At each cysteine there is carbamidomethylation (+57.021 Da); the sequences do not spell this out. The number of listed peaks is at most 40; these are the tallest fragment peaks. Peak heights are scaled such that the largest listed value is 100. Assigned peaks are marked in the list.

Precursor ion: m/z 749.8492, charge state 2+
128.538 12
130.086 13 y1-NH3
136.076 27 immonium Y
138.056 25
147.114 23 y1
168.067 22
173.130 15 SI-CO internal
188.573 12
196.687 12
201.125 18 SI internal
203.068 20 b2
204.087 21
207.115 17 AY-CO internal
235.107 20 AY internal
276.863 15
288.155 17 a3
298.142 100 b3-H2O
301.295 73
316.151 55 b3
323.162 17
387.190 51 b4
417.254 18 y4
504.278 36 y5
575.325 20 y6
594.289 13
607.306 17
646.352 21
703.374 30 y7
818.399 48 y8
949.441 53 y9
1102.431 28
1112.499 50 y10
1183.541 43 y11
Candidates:
* N(+0.98)SIAYMDQASGNVK, secure
PTMs: deamidation on N1; Calculated monoisotopic mass: 1497.6770 Da; Precursor mass error: +4.6 ppm; Matched intensity: 70%; Cleavages seen: 10 of 13; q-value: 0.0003; Organism: Homo sapiens

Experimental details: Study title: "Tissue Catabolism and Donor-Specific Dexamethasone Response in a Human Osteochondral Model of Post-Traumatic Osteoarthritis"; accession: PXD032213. The sample comes from Homo sapiens. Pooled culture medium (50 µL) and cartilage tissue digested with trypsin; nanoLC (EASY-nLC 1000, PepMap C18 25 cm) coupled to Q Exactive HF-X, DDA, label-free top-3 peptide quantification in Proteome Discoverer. Experimental condition: material: explant culture medium; clinical group: normal (Collins grade 0-1); treatment: no treatment; time: pooled medium days 3-21; medium: low-glucose phenol red-free DMEM. The proteins had been digested by trypsin. Instrument used: Q Exactive HF-X. Fragmentation used: HCD.